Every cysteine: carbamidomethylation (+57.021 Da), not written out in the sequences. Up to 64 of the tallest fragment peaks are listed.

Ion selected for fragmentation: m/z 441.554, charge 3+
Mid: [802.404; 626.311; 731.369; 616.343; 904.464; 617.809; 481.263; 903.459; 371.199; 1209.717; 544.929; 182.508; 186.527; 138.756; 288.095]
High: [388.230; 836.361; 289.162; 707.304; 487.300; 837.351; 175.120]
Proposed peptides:
1) AGGPHTADEVVNR	firm, 99%
Chemical formula: C54H87N19O20 | Calculated monoisotopic mass: 1321.6375 Da | Intensity explained: 75% | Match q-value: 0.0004 | Protein match: Uncharacterized isochorismatase family protein YecD (yecD, P0ADI8) | Organism: Escherichia coli | Precursor neutral mass: 1321.640 Da | Peptide ends: one end was not made by the enzyme | Order taken from the database: G2-H5
Ions assigned: 175.120 y1, 289.162 y2, 388.230 y3, 487.300 y4, 616.343 y5, 731.369 y6, 802.404 y7, 903.459 y8, 626.311 y12(2+), 707.304 b8, 836.361 b9, 371.199 y3-NH3

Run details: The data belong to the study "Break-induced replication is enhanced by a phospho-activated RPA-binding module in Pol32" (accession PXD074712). The study's record names Escherichia coli and Saccharomyces cerevisiae. Digestion protease: trypsin. Fragmentation: HCD; instrument: Orbitrap Exploris 480.